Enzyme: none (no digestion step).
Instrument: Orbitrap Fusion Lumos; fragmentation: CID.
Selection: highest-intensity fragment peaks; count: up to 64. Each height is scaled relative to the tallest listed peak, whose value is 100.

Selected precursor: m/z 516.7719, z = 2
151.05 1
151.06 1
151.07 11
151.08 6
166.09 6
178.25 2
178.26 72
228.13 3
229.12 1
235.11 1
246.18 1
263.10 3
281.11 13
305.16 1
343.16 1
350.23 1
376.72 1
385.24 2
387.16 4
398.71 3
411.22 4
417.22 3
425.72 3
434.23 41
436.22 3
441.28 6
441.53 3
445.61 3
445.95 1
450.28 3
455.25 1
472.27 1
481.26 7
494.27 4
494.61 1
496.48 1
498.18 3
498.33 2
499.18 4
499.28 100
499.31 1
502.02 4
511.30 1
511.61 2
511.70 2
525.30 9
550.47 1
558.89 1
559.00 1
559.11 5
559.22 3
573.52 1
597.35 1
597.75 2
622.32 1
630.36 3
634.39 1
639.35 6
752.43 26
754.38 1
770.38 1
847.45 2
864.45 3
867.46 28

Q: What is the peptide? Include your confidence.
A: {"APKEVNLDF": "very strong"}

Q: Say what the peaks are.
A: {"b8 2+": 434.23, "b8": 867.46, "b7": 752.43, "y2": 281.11, "b5": 525.30, "y8 2+": 481.26, "b6": 639.35, "y1": 166.09, "b8-NH3 2+": 425.72, "y2-H2O": 263.10, "y7": 864.45, "b6-NH3": 622.32, "b7 2+": 376.72, "internal EVN": 343.16}

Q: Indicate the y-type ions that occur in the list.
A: y1, y2, y7 and y8.